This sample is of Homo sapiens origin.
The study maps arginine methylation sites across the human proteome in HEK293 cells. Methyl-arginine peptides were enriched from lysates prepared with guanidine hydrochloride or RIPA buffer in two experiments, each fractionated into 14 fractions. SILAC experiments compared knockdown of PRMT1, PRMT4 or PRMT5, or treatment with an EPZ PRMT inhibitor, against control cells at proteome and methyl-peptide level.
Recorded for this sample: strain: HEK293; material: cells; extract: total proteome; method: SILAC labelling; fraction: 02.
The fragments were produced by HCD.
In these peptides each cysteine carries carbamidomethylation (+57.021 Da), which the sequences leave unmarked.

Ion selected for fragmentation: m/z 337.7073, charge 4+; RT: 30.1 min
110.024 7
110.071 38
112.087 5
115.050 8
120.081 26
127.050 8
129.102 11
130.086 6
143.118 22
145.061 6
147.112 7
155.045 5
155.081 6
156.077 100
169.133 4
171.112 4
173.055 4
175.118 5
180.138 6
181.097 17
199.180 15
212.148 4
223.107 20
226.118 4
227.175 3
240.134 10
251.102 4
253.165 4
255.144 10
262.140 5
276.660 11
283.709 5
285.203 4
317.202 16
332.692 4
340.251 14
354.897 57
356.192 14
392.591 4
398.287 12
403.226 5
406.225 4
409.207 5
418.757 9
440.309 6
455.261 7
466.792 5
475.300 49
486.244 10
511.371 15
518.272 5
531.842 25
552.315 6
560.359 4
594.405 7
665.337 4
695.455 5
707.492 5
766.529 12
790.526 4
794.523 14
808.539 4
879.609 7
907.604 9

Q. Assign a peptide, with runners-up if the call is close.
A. DGLIIRKPVTVH, probability 99%

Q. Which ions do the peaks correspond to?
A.
110.071  imm. H
112.087  imm. R-NH3
143.118  int GL-CO
145.061  a2
155.045  b2-H2O
156.077  y1
171.112  int GL
173.055  b2
199.180  int LI-CO
227.175  int LI
255.144  y2
276.660  y5²⁺
285.203  int RK
317.202  y8³⁺
354.897  y9³⁺
356.192  y3
392.591  y10³⁺
398.287  int IRK
418.757  y7²⁺
455.261  y4
466.792  y8-NH3²⁺
475.300  y8²⁺
511.371  int IIRK
531.842  y9²⁺
552.315  y5

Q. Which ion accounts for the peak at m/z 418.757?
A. m/z 418.757: y7²⁺, the last 7 residues (RKPVTVH), charge 2+.

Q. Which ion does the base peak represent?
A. Peak m/z 156.077 -> y1: the last residue (H), charge 1+.

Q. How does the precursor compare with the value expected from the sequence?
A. Taking 337.7081 as the calculated m/z, the error equals -2.5 ppm.